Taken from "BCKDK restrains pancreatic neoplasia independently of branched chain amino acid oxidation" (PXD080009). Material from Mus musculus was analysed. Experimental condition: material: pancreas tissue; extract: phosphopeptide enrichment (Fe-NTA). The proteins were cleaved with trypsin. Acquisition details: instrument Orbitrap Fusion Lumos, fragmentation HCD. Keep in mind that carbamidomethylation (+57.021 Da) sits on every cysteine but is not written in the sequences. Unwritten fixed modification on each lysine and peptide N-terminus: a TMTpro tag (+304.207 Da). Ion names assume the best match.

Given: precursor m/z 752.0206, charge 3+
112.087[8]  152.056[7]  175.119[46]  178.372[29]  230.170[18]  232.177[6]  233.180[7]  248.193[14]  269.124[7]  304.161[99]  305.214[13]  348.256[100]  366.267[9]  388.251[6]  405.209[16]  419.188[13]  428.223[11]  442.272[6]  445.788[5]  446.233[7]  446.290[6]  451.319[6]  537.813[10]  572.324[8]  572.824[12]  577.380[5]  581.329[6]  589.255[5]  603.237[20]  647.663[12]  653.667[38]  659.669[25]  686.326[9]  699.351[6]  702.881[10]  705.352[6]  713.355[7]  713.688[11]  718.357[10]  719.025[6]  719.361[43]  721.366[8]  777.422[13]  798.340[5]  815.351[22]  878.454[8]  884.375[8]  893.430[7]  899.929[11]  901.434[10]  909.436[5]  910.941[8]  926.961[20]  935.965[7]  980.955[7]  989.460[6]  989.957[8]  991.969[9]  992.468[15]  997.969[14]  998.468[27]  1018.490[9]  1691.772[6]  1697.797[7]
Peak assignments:
* 112.09 = imm(R-NH3)
* 175.12 = y1+
* 304.16 = y2+
* 305.21 = whole tag
* 419.19 = y3+
* 603.24 = y5-H3PO4+
* 718.36 = y9-H3PO4++
* 719.36 = prec-H3PO4+++
* 721.37 = b4+
* 777.42 = b8++
* 909.44 = b10-H2O++
* 926.96 = b11-H3PO4++
Top candidate: GETEERKDS[Phospho]DDER
Probability correct: 0.90
Modified residues: phosphorylation on S9
Elemental formula: C75[13C]14H147N22[15N]4O39P
Theoretical neutral mass: 2253.0407 Da
Mass error: -0.3 ppm
Intensity explained: 32%
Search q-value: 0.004
Source protein: GTPase-activating protein and VPS9 domain-containing protein 1 (Gapvd1, Q6PAR5)
Residues: 956-968
Protein's organism: Mus musculus
Measured neutral mass: 2253.040 Da
Stretches of unproven order: G1-E4, E5-D8, S9-D10